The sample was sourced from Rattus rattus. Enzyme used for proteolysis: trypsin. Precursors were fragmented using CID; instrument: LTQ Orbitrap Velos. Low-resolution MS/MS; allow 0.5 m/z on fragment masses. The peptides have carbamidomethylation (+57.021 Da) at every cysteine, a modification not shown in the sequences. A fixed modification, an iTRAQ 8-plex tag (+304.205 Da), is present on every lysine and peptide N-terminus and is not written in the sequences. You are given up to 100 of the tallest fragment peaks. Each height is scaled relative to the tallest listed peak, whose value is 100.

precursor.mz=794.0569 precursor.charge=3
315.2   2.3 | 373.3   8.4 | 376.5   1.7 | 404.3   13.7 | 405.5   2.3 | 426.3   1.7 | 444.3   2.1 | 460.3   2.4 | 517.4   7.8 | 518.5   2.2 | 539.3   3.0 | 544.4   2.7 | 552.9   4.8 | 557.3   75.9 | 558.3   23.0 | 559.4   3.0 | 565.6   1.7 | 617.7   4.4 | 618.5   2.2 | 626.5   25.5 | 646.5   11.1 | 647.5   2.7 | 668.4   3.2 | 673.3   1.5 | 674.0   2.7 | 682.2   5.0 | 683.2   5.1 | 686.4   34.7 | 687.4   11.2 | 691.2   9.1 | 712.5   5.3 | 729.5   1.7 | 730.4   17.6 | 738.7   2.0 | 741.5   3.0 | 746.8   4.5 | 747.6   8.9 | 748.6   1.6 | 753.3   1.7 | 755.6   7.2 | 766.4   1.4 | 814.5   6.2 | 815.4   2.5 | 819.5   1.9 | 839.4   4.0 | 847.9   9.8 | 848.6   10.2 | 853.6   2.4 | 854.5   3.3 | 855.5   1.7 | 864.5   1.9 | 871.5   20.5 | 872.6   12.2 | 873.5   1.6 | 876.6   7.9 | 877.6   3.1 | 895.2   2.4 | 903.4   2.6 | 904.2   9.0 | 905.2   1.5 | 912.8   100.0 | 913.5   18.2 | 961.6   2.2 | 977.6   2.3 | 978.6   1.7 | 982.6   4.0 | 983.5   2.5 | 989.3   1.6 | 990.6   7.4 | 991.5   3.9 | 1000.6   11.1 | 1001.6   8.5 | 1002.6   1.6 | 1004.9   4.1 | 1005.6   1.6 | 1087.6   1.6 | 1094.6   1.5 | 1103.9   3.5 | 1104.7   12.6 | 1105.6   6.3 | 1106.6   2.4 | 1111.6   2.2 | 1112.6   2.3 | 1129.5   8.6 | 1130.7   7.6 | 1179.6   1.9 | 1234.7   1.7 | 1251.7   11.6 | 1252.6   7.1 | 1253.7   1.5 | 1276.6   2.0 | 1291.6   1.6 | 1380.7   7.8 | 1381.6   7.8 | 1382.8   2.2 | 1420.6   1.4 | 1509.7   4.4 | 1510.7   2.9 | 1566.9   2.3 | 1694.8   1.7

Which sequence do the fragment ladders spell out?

Converting the precursor at m/z 794.0569 (3+) to neutral mass gives 2379.149 Da.

The y series goes from the C-terminus, and its starting value is water plus a proton (19.018):
y? 373.3: +354.3 = unidentified residues
y? 460.3: +87.0 = S
y? 557.3: +97.0 = P
y? 686.4: +129.1 = E
y? 814.5: +128.1 = Q
y? 871.5: +57.0 = G
y? 1000.6: +129.1 = E
y? 1129.5: +128.9 = E
Final y -> MH+: 1250.7 = unidentified residues

With a proton (1.007) as the starting point, the b ladder from the N-terminus reads:
b1 404.3: +403.3 = V with the terminal +304.21
b2 517.4: +113.1 = L/I
b3 646.5: +129.1 = E
b4 747.6: +101.1 = T
b5 876.6: +129.0 = E
b6 990.6: +114.0 = N
b7 1104.7: +114.1 = N
b8 1251.7: +147.0 = F
b9 1380.7: +129.0 = E
b10 1509.7: +129.0 = E
b11 1566.9: +57.2 = G
b12 1694.8: +127.9 = Q

So far the sequence reads VLETENNFEEGQEPS(354.3 Da), with masses in place of the unread parts. L is written for L/I.

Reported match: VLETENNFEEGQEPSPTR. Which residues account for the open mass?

354.3 = PTR (calculated 354.202)
Its calculated mass is 2379.150 Da, and the precursor gives 2379.149.

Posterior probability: 99%
Ion assignments:
m/z 373.3: y3
m/z 404.3: b1
m/z 405.5: b1 iso1
m/z 460.3: y4
m/z 517.4: b2
m/z 518.5: b2 iso1
m/z 539.3: y5-18
m/z 557.3: y5
m/z 558.3: y5 iso1
m/z 626.5: b8^2
m/z 646.5: b3
m/z 647.5: b3 iso1
m/z 668.4: y6-18
m/z 686.4: y6
m/z 687.4: y6 iso1
m/z 691.2: b9^2
m/z 747.6: b4
m/z 748.6: b4 iso1
m/z 755.6: b10^2
m/z 814.5: y7
m/z 815.4: y7 iso1
m/z 847.9: b12^2
m/z 853.6: y8-18
m/z 854.5: y8-17
m/z 855.5: y8-17 iso1
m/z 871.5: y8
m/z 872.6: y8 iso1
m/z 876.6: b5
m/z 877.6: b5 iso1
m/z 912.8: b13^2
m/z 982.6: y9-18
m/z 990.6: b6
m/z 991.5: b6 iso1
m/z 1000.6: y9
m/z 1001.6: y9 iso1
m/z 1104.7: b7
m/z 1105.6: b7 iso1
m/z 1111.6: y10-18
m/z 1112.6: y10-17
m/z 1129.5: y10
m/z 1130.7: y10 iso1
m/z 1251.7: b8
m/z 1252.6: b8 iso1
m/z 1380.7: b9
m/z 1381.6: b9 iso1
m/z 1509.7: b10
m/z 1510.7: b10 iso1
m/z 1566.9: b11
m/z 1694.8: b12